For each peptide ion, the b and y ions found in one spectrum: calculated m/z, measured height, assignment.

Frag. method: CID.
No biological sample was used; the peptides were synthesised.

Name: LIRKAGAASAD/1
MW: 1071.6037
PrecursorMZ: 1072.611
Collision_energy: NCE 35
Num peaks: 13
383.2765 85 b3
434.1881 12 y5
511.3715 58 b4
562.2467 5 y7
582.4086 75 b5
639.4301 41 b6
690.3417 174 y8
710.4672 60 b7
781.5043 141 b8
846.4428 100 y9
868.5363 50 b9
939.5734 999 b10
959.5269 166 y10

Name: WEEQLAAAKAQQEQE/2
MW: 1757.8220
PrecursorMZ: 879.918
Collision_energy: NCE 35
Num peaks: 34
276.1190 50 y2
316.1292 78 b2
405.1616 44 y3
445.1718 125 b3
466.2276 1 y8++
514.2640 16 b9++
533.2202 165 y4
537.2647 4 y10++
573.2303 110 b4
613.8118 11 b11++
661.2787 101 y5
677.8411 68 b12++
686.3144 246 b5
722.3574 91 y13++
732.3159 274 y6
742.3624 108 b13++
757.3515 301 b6
806.3917 415 b14++
828.3887 365 b7
860.4108 641 y7
899.4258 430 b8
931.4479 901 y8
1002.4850 919 y9
1027.5208 218 b9
1073.5222 999 y10
1098.5579 285 b10
1186.6062 261 y11
1226.6165 520 b11
1314.6648 75 y12
1354.6750 387 b12
1443.7074 79 y13
1483.7175 417 b13
1572.7500 5 y14
1611.7761 1 b14

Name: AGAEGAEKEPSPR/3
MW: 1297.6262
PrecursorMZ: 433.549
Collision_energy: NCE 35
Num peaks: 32
129.0659 51 b2
175.1190 16 y1
180.1055 1 y3++
200.1030 61 b3
228.6319 444 y4++
272.1717 69 y2
293.1532 14 y5++
329.1456 102 b4
357.2007 82 y6++
357.6745 82 b8++
359.2037 74 y3
386.1670 40 b5
421.7220 59 y7++
422.1958 606 b9++
456.2565 793 y4
457.2041 278 b6
457.2405 278 y8++
470.7222 33 b10++
485.7513 452 y9++
514.2382 21 b11++
550.2725 258 y10++
585.7911 999 y11++
586.2467 999 b7
614.3018 730 y12++
713.3940 5 y6
714.3417 80 b8
842.4366 5 y7
843.3843 165 b9
913.4738 1 y8
970.4952 1 y9
1027.4691 1 b11
1099.5378 1 y10

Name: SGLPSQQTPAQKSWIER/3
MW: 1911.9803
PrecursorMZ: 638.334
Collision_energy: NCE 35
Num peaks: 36
209.1264 1 y3++
258.1448 41 b3
302.1661 1 y4++
304.1616 3 y2
345.6821 3 y5++
355.1976 4 b4
409.7296 3 y6++
417.2456 7 y3
442.2296 5 b5
473.7589 2 y7++
509.2774 4 y8++
557.8038 58 y9++
570.2882 8 b6
603.3250 10 y4
608.3276 31 y10++
612.3226 3 b12++
655.8386 1 b13++
672.3569 26 y11++
690.3569 12 y5
698.3468 9 b7
736.3862 20 y12++
748.8782 3 b14++
779.9023 49 y13++
799.3945 11 b8
805.4203 2 b15++
818.4519 3 y6
828.4286 999 y14++
869.9416 3 b16++
884.9706 7 y15++
896.4472 1 b9
967.4843 2 b10
1017.5476 1 y8
1095.5430 2 b11
1114.6003 1 y9
1215.6481 1 y10
1310.6699 1 b13

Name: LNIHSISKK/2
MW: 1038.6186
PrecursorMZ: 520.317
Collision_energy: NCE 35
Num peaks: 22
147.1128 25 y1
228.1343 542 b2
238.1656 2 y4++
275.2078 31 y2
283.1583 5 b5++
341.2183 114 b3
350.2110 85 y6++
362.2398 143 y3
383.2163 10 b7++
406.7531 293 y7++
447.2638 162 b8++
463.7745 432 y8++
475.3239 157 y4
478.2773 354 b4
562.3559 598 y5
565.3093 124 b5
678.3933 245 b6
699.4148 999 y6
765.4254 247 b7
812.4988 472 y7
893.5203 661 b8
926.5418 40 y8

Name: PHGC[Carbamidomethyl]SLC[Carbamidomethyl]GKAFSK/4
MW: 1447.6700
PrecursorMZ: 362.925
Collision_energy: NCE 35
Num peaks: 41
118.0631 5 b2++
146.5739 3 b3++
147.1128 29 y1
191.1103 133 y3++
226.5892 44 b4++
226.6288 44 y4++
234.1448 22 y2
235.1190 96 b2
266.4707 26 y7+++
270.1052 27 b5++
290.6763 16 y5++
292.1404 28 b3
304.1653 91 y8+++
319.1870 150 y6++
326.6472 32 b6++
333.1496 46 b9+++
333.1760 46 y9+++
356.8286 179 b10+++
381.2133 30 y3
386.5196 25 y10+++
399.2024 999 y7++
405.5267 49 y11+++
405.8514 49 b11+++
406.6625 26 b7++
434.8621 139 b12+++
451.2130 49 y12+++
452.1711 82 b4
452.2504 82 y4
455.7444 185 y8++
499.2208 203 b9++
499.2604 203 y9++
534.7393 13 b10++
539.2031 124 b5
579.2758 10 y10++
580.3453 6 y5
607.7864 2 y11++
608.2735 16 b11++
637.3668 17 y6
652.2872 17 b6
797.3975 4 y7
869.3393 1 b8

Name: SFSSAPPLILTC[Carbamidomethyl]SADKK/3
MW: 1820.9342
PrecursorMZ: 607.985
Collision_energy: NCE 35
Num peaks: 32
231.1396 1 y4++
235.1077 110 b2
275.2078 26 y2
322.1397 15 b3
390.2347 2 y3
405.1947 4 y7++
409.1718 5 b4
461.2718 6 y4
480.2089 30 b5
518.2788 31 y9++
548.3038 7 y5
574.8208 4 y10++
577.2617 12 b6
623.3472 4 y11++
671.8736 330 y12++
674.3144 4 b7
707.3922 97 y13++
708.3345 26 y6
750.9081 158 y14++
787.3985 7 b8
794.4242 999 y15++
809.3822 38 y7
838.4216 5 b16++
900.4825 3 b9
922.4662 3 y8
1013.5666 2 b10
1035.5503 1 y9
1114.6143 1 b11
1148.6344 1 y10
1245.6871 1 y11
1274.6449 1 b12
1342.7399 1 y12

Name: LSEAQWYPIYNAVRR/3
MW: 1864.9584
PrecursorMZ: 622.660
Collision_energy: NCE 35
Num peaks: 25
175.1190 1 y1
201.1234 61 b2
308.1879 2 y5++
330.1660 30 b3
331.2201 5 y2
389.7196 6 y6++
401.2031 60 b4
430.2885 1 y3
446.2616 6 y7++
494.7880 115 y8++
501.3256 5 y4
529.2617 70 b5
576.3196 222 y9++
615.3685 6 y5
669.3593 682 y10++
715.3409 37 b6
733.3886 542 y11++
768.9072 563 y12++
833.4285 999 y13++
846.4307 4 b14++
876.9445 478 y14++
878.4043 166 b7
891.5159 4 y7
975.4570 6 b8
1151.6320 1 y9

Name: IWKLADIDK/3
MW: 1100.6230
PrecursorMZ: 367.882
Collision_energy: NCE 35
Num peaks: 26
147.1128 38 y1
188.1155 5 y3++
214.6364 1 b3++
245.6290 8 y4++
262.1397 26 y2
271.1785 5 b4++
281.1476 7 y5++
300.1707 67 b2
306.6970 22 b5++
337.6896 10 y6++
364.2105 1 b6++
375.2238 46 y3
401.7371 290 y7++
420.7525 10 b7++
428.2656 17 b3
478.2660 86 b8++
490.2508 56 y4
494.7767 999 y8++
541.3497 8 b4
561.2878 23 y5
612.3868 7 b5
674.3719 97 y6
727.4138 6 b6
802.4669 6 y7
840.4978 1 b7
955.5247 1 b8